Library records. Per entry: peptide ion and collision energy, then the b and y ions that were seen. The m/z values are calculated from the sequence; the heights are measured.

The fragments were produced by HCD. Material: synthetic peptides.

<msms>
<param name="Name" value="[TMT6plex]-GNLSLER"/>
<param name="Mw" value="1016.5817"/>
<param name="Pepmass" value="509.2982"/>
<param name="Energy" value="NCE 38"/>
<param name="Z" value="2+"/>
<mz>175.1190 287.1917 304.1616 401.2346 417.2456 504.2776 514.3187 601.3507 617.3617 714.4348 731.4046 843.4774</mz>
<abundance>100 7 5 22 4 7 32 58 5 24 4 23</abundance>
<label>"y1" "b1" "y2" "b2" "y3" "y4" "b3" "b4" "y5" "b5" "y6" "b6"</label>
</msms>

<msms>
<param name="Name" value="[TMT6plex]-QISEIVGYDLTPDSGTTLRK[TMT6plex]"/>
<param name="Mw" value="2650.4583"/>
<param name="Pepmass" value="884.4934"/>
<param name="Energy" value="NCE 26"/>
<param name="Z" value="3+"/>
<mz>358.2288 376.2757 471.3128 496.3085 602.3484 652.8722 687.3875 709.4142 766.9277 800.4716 848.4594 876.9701 899.5400 926.5043 956.5614 983.0463 1047.5676 1091.0836 1119.6248 1138.6022 1147.6257 1203.6895 1234.6517</mz>
<abundance>16 8 18 100 42 13 17 72 7 23 13 29 23 21 12 11 9 13 8 7 10 21 21</abundance>
<label>"b1" "y1" "b2" "y7²⁺" "y9²⁺" "y10²⁺" "b4" "y11²⁺" "y12²⁺" "b5" "y13²⁺" "y14²⁺" "b6" "y15²⁺" "b7" "y16²⁺" "y17²⁺" "y18²⁺" "b8" "b19²⁺" "y19²⁺" "y9" "b9"</label>
</msms>

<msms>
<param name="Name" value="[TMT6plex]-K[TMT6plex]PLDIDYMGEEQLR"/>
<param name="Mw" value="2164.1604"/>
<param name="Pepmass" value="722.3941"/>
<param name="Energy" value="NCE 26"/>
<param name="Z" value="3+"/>
<mz>175.1190 294.2177 416.2616 456.7996 513.3416 545.3042 570.8551 587.4281 652.3867 717.9070 731.3682 746.4177 810.9390 875.4603 939.4896 1025.4720 1140.4990 1253.5830 1578.7468</mz>
<abundance>18 18 6 100 12 6 71 6 24 18 18 24 18 12 12 24 6 18 6</abundance>
<label>"y1" "b1²⁺" "y3" "b4²⁺" "b5²⁺" "y4" "b6²⁺" "b1" "b7²⁺" "b8²⁺" "y6" "b9²⁺" "b10²⁺" "b11²⁺" "b12²⁺" "y8" "y9" "y10" "y13"</label>
</msms>

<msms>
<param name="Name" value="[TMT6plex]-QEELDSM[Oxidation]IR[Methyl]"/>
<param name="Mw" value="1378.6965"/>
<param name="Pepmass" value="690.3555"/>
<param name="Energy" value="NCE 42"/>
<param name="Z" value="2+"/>
<mz>189.1346 302.2187 358.2288 487.2714 536.2861 616.3140 729.3980 844.4250 931.4570 1078.4924</mz>
<abundance>100 23 52 36 6 57 21 58 30 2</abundance>
<label>"y1" "y2" "b1" "b2" "y4" "b3" "b4" "b5" "b6" "b7"</label>
</msms>

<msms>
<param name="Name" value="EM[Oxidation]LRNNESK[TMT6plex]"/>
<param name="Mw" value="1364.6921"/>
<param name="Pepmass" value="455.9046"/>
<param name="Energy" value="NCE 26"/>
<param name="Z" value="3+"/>
<mz>232.1575 277.0853 376.2757 463.3078 488.7723 545.3143 592.3503 618.8320 774.3563</mz>
<abundance>7 3 53 100 19 51 10 3 3</abundance>
<label>"y2²⁺" "b2" "y1" "y2" "y6²⁺" "y7²⁺" "y3" "y8²⁺" "b6"</label>
</msms>

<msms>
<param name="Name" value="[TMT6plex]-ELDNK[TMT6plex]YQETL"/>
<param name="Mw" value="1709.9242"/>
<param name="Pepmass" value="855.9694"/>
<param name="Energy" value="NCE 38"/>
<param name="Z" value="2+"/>
<mz>132.1019 233.1496 359.2128 472.2969 529.8160 587.3238 611.3476 675.3769 701.3668 739.8982 790.4221 1010.5720 1058.6246 1124.6149 1239.6418 1349.7466 1352.7260</mz>
<abundance>5 7 73 30 38 100 40 64 19 65 19 9 3 25 8 3 8</abundance>
<label>"y1" "y2" "b1" "b2" "b5²⁺" "b3" "b6²⁺" "b7²⁺" "b4" "b8²⁺" "b9²⁺" "y6" "b5" "y7" "y8" "b7" "y9"</label>
</msms>

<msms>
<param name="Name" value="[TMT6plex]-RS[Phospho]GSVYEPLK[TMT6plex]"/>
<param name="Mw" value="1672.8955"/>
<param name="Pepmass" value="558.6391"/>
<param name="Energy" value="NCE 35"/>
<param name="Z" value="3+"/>
<mz>193.6393 245.1835 277.1385 293.7099 305.6492 349.1652 376.2757 386.2713 398.6994 480.2311 489.3598 544.7524 586.4125 593.2787 715.4551 796.3916 878.5185 959.4549 977.5869 1088.4976 1121.6404</mz>
<abundance>1 2 8 30 4 14 83 3 10 24 63 49 100 5 12 2 11 2 3 2 2</abundance>
<label>"b1²⁺" "y2²⁺" "b2²⁺" "y3²⁺" "b3²⁺" "b4²⁺" "y1" "b1" "b5²⁺" "b6²⁺" "y2" "b7²⁺" "y3" "b8²⁺" "y4" "b5" "y5" "b6" "y6" "b7" "y8"</label>
</msms>

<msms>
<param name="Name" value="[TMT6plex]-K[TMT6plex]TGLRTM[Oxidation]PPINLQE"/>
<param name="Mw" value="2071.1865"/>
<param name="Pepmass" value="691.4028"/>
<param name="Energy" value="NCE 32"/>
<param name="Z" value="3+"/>
<mz>148.0604 276.1190 294.2177 344.7415 373.2523 389.2031 503.2460 507.8448 558.3687 587.4281 631.8864 680.4128 728.9391 785.4812 842.5026 899.0447 963.0740</mz>
<abundance>12 19 2 1 1 3 1 3 4 4 18 10 4 31 100 24 3</abundance>
<label>"y1" "y2" "b1²⁺" "b2²⁺" "b3²⁺" "y3" "y4" "b5²⁺" "b6²⁺" "b1" "b7²⁺" "b8²⁺" "b9²⁺" "b10²⁺" "b11²⁺" "b12²⁺" "b13²⁺"</label>
</msms>

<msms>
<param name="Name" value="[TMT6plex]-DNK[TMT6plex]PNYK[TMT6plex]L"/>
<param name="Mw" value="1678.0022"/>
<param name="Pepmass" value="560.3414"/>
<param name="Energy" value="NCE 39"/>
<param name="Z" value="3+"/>
<mz>345.1971 408.7526 457.2790 459.2401 489.3598 514.3005 595.8322 610.8920 652.4232 667.9135 766.4661 816.4980 863.5188 1027.5936</mz>
<abundance>82 56 4 32 40 42 20 22 26 64 18 8 100 8</abundance>
<label>"b1" "b3²⁺" "b4²⁺" "b2" "y2" "b5²⁺" "b6²⁺" "y6²⁺" "y3" "y7²⁺" "y4" "b3" "y5" "b5"</label>
</msms>